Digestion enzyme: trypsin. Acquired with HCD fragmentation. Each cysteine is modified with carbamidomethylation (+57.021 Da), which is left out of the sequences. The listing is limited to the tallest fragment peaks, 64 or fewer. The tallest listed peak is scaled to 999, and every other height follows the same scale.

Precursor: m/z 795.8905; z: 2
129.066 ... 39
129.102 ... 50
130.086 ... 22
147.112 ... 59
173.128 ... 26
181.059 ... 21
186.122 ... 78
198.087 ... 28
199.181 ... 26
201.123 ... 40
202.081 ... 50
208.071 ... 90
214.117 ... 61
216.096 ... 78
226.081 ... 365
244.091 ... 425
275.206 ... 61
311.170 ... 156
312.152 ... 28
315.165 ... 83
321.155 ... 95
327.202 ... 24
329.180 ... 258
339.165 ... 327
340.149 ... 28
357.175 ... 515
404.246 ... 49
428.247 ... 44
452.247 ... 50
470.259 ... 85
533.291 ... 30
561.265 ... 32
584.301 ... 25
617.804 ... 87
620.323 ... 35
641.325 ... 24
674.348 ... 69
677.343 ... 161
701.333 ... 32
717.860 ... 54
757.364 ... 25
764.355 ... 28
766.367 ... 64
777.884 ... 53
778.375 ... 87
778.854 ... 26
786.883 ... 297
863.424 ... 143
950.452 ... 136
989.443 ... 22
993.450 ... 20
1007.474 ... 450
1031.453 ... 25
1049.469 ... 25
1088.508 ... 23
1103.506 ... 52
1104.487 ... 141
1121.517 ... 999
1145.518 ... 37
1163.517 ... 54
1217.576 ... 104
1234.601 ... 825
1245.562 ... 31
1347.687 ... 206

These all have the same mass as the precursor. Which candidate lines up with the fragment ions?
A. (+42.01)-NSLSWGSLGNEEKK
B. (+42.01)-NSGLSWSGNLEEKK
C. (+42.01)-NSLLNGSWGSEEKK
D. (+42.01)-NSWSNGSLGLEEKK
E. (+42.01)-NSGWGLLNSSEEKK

Option C.

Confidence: 99%
Assignments: a1 (129.066); y1-H2O (129.102); y1-NH3 (130.086); y1 (147.112); int SL-CO (173.128); int SL (201.123); a2 (216.096); b2-H2O (226.081); b2 (244.091); y2 (275.206); a3 (329.180); b3-H2O (339.165); b3-NH3 (340.149); b3 (357.175); y3 (404.246); int SLLN (428.247); b4-H2O (452.247); b4 (470.259); y4 (533.291); y10(2+) (561.265); b5 (584.301); y11(2+) (617.804); y5 (620.323); b6 (641.325); y12(2+) (674.348); y6 (677.343); y13(2+) (717.860); precursor-H2O(2+) (786.883); y7 (863.424); y8 (950.452); y9 (1007.474); y10-H2O (1103.506); y10-NH3 (1104.487); y10 (1121.517); y11-NH3 (1217.576); y11 (1234.601); y12 (1347.687)